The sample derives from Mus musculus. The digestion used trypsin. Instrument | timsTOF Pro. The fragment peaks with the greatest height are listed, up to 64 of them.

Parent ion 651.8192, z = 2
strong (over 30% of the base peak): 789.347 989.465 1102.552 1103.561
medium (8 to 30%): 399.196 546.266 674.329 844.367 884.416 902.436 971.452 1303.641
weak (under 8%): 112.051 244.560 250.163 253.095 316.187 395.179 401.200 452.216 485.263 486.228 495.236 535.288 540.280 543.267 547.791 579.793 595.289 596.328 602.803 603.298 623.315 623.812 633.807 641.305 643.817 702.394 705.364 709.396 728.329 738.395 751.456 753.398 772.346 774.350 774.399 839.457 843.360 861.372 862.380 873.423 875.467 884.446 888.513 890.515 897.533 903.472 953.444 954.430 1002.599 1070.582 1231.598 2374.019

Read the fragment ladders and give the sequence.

The uncharged mass of the precursor at m/z 651.8192 (2+) is 1301.624 Da.

y-ion series, C-terminus onward, starting at 19.018 (water plus a proton):
y ion 399.196: +380.178 = a gap that this step does not resolve
y ion 546.266: +147.070 = F
y ion 674.329: +128.063 = Q
y ion 789.347: +115.018 = D
y ion 902.436: +113.089 = L/I
y ion 989.465: +87.029 = S
y ion 1102.552: +113.087 = L/I
y ion 1231.598: +129.046 = E
Delta (MH+ - last y): 71.03 = A

From these steps alone: AELSLDQF<380.178>. Any L could be I.

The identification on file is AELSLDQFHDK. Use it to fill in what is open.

HDK accounts for the 380.178 gap (calc. 380.181).
Its calculated mass is 1301.625 Da, and the precursor gives 1301.624.

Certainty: 99%
Fragment matches: 399.196 [y3], 546.266 [y4], 674.329 [y5], 789.347 [y6], 395.179 [y6++], 902.436 [y7], 989.465 [y8], 495.236 [y8++], 1102.552 [y9], 1231.598 [y10], 401.200 [b4], 884.416 [y7-H2O], 971.452 [y8-H2O], 486.228 [y8-H2O++], 543.267 [y9-NH3++], 253.095 [int. HD], 1103.561 [y9 13C]